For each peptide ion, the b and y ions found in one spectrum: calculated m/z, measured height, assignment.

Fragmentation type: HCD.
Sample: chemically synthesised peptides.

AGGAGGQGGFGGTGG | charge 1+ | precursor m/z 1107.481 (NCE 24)
1036.4442,12.0 (y(14))
1032.4493,28.0 (b(14))
979.4228,56.0 (y(13))
975.4279,80.0 (b(13))
922.4013,19.0 (y(12))
874.3802,35.0 (b(12))
851.3642,72.0 (y(11))
817.3588,44.0 (b(11))
794.3428,38.0 (y(10))
760.3373,100.0 (b(10))
737.3213,29.0 (y(9))
613.2689,30.0 (b(9))
609.2627,100.0 (y(8))
556.2474,25.0 (b(8))
552.2413,15.0 (y(7))
499.2259,42.0 (b(7))
495.2198,10.0 (y(6))
371.1674,7.0 (b(6))
348.1514,5.0 (y(5))
314.1459,6.0 (b(5))
291.1299,2.0 (y(4))
257.1244,3.0 (b(4))

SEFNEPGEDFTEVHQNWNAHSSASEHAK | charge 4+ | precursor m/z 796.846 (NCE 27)
1289.5707,6.0 (y(23)^2)
1253.4957,1.0 (b(11))
1241.0443,2.0 (y(22)^2)
1148.0123,1.0 (y(20)^2)
1024.4806,2.0 (y(10))
1016.9647,3.0 (y(18)^2)
990.1009,2.0 (y(26)^3)
966.4408,3.0 (y(17)^2)
953.4435,3.0 (y(9))
941.0781,3.0 (y(25)^3)
901.9195,3.0 (y(16)^2)
860.0496,100.0 (y(23)^3)
852.3853,3.0 (y(15)^2)
827.6987,8.0 (y(22)^3)
816.3846,4.0 (y(8))
808.6915,1.0 (y(21)^3)
783.8558,4.0 (y(14)^2)
765.6773,3.0 (y(20)^3)
729.3526,2.0 (y(7))
727.3350,2.0 (y(19)^3)
719.8265,2.0 (y(13)^2)
607.2358,12.0 (b(5))
512.7440,1.0 (y(10)^2)
478.1932,5.0 (b(4))
477.2254,2.0 (y(9)^2)
364.1503,4.0 (b(3))
355.2088,2.0 (y(3))
218.1499,1.0 (y(2))
217.0819,16.0 (b(2))
147.1128,2.0 (y(1))

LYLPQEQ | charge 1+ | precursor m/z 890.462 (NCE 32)
744.3926,1.0 (b(6))
614.3144,11.0 (y(5))
501.2303,100.0 (y(4))
404.1776,8.0 (y(3))
390.2387,3.0 (b(3))
277.1547,21.0 (b(2))
276.1190,8.0 (y(2))
147.0764,4.0 (y(1))

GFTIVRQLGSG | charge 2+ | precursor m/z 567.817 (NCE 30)
972.5625,23.0 (b(9))
930.5367,53.0 (y(9))
915.5411,29.0 (b(8))
829.4890,46.0 (y(8))
802.4570,16.0 (b(7))
716.4050,100.0 (y(7))
674.3984,13.0 (b(6))
617.3365,41.0 (y(6))
530.3009,4.0 (b(10)^2)
461.2354,4.0 (y(5))
419.2289,4.0 (b(4))
333.1768,5.0 (y(4))
306.1448,42.0 (b(3))
220.0928,16.0 (y(3))
205.0972,32.0 (b(2))
163.0713,27.0 (y(2))